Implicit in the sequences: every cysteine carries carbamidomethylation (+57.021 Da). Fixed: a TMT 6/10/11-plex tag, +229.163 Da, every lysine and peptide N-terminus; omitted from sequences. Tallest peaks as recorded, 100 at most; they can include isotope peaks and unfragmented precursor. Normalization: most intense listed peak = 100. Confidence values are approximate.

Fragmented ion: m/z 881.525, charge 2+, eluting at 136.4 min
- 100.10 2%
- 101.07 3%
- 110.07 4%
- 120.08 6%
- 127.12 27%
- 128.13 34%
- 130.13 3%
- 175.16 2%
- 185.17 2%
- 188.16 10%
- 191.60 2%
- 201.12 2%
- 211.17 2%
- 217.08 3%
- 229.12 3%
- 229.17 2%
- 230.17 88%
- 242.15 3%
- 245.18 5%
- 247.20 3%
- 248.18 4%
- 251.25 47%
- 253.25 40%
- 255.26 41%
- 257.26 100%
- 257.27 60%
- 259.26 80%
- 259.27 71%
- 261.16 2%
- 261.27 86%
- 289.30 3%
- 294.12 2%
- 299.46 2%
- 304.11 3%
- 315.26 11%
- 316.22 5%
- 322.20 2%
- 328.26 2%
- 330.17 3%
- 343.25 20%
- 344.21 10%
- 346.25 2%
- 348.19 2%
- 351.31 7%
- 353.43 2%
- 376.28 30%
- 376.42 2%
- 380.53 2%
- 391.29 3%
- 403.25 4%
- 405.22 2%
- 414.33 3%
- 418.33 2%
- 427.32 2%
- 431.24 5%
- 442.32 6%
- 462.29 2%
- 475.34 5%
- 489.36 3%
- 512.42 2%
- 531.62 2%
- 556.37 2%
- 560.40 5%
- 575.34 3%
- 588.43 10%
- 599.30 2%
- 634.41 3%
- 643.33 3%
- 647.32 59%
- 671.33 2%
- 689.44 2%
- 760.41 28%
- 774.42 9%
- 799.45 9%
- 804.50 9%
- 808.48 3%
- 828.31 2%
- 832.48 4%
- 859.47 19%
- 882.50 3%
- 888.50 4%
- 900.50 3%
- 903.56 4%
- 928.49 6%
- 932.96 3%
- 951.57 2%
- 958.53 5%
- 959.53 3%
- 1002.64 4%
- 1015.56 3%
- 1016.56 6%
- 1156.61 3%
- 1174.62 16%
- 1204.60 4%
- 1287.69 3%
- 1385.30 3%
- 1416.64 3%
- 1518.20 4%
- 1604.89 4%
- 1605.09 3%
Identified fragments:
ion	m/z
y(1)	376.28
y(2)	475.34
y(3)	588.43
y(5)	804.50
y(6)	903.56
y(7)	1002.64
b(1)	344.21
b(2)	431.24
b(4)	647.32
b(5)	760.41
b(6)	859.47
b(7)	958.53
b(9)	1174.62
b(10)	1287.69
b(9)-H2O	1156.61
a(1)	316.22
a(2)	403.25
int. STD	304.11
int. TDL	330.17
intact tag	230.17
tag reporter	127.12
tag reporter	128.13
b(7) iso1	959.53
Best hit: NSTDLVVTDLVK [99%]
PTMs: only the fixed ones; Monoisotopic mass: 1761.0290 Da; Share of listed intensity explained: 33%; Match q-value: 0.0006; From protein: Innexin (inx, A0A8B6GFC8); Residues the ladder does not order: T3-D4, T8-D9

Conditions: Sample origin: Mytilus galloprovincialis. Sample details: material: oocytes; multiplexed conditions: seawater control, DMSO 1.5 M, ethylene glycol 1.5 M, each cryoprotectant with flash freezing or monitored slow freezing; fraction: 4. Enzyme: trypsin. Instrument: LTQ Orbitrap Elite.